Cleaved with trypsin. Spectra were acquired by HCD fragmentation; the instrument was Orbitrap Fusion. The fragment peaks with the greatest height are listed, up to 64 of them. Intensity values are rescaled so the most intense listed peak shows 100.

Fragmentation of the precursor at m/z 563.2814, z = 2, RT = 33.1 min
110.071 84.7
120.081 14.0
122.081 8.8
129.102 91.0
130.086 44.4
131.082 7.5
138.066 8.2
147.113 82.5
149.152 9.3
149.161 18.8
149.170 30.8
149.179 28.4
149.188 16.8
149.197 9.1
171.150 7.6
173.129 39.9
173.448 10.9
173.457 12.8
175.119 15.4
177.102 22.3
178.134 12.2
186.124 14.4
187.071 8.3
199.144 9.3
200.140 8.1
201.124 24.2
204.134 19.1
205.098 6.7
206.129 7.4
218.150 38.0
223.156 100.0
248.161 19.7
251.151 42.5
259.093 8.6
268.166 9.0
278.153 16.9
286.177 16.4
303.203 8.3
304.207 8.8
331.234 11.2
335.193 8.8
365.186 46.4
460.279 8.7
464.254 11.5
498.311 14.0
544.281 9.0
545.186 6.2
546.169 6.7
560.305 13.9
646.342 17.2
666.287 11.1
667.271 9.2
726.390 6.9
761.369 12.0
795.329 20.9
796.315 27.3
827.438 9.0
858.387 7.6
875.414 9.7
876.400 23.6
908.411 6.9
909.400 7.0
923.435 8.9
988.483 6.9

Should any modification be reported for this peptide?
Yes. On the peptide: deamidation on N4.

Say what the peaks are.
{"y(1) +K": 147.113, "y(2) +A": 218.150, "y(3) +I": 331.234, "y(4) +E": 460.279, "y(6) +GE": 646.342, "y(7) +N[+0.9840]": 761.369, "y(8) +N": 875.414, "b(2) +HI": 251.151, "b(6)": 666.287, "b(7) +E": 795.329, "b(8) +I": 908.411, "y(1)-H2O": 129.102, "y(1)-NH3": 130.086, "y(2)-H2O": 200.140, "y(2)-NH3": 201.124, "y(8)-NH3": 858.387, "a(2)": 223.156, "GE internal": 187.071, "EE internal": 259.093, "immonium H": 110.071}

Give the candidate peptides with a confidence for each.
{"HINN[+0.9840]GEEIAK": "high"}

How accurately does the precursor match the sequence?
Since the calculated m/z is 563.2804, the error works out to +1.8 ppm.

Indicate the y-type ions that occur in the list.
y1, y2, y3, y4, y6, y7 and y8.

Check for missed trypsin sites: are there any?
There are none.